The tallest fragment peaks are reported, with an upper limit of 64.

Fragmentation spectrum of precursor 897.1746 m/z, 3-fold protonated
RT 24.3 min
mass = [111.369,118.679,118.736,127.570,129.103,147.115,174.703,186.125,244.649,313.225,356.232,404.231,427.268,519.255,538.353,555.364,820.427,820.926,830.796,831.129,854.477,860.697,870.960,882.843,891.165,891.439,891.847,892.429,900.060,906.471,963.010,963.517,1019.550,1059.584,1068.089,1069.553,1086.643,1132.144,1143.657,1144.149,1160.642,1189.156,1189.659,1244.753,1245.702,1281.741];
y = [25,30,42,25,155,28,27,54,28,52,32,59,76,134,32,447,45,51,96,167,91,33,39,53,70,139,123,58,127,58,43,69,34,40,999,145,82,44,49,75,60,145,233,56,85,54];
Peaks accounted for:
| m/z | ion |
|---|---|
| 404.231 | y3 |
| 519.255 | y4 |
| 891.439 | y8 |
| 820.427 | y15²⁺ |
| 870.960 | y16²⁺ |
| 906.471 | y17²⁺ |
| 963.010 | y18²⁺ |
| 1019.550 | y19²⁺ |
| 1068.089 | y20²⁺ |
| 1132.144 | y21²⁺ |
| 1160.642 | y22²⁺ |
| 1189.156 | y23²⁺ |
| 1245.702 | y24²⁺ |
| 830.796 | y24³⁺ |
| 854.477 | y25³⁺ |
| 313.225 | b3 |
| 427.268 | b5 |
| 555.364 | b6 |
| 900.060 | b18²⁺ |
| 1143.657 | b23²⁺ |
| 1059.584 | y20-NH3²⁺ |
| 891.165 | parent-H2O³⁺ |
| 186.125 | int(GK) |
| 356.232 | int(LGGK) |
| 820.926 | y15²⁺ iso1 |
| 831.129 | y24³⁺ iso1 |
| 963.517 | y18²⁺ iso1 |
| 1144.149 | b23²⁺ iso1 |
| 1189.659 | y23²⁺ iso1 |
Sequences that fit: {"KALGGKPIIATPGIRPLDSVADDQTR": "99%"}
Theoretical neutral mass: 2688.4923 Da; Precursor error: +3.6 ppm; Cleavages seen: 14 of 25; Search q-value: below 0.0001; Protein match: Orotidine 5'-phosphate decarboxylase (pyrF, A0A4P6HJK1); Neutral mass: 2688.502 Da

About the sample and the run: The sample: material: cells; genotype: wild type; treatment: electron donor: methanol; dose: 20 mM; medium: sulfate basal medium with cobalt and vitamin B12; time: mid-exponential phase. Peptides were generated by digestion with trypsin. The fragmentation method was HCD, and the measurements were made on Orbitrap Exploris 480.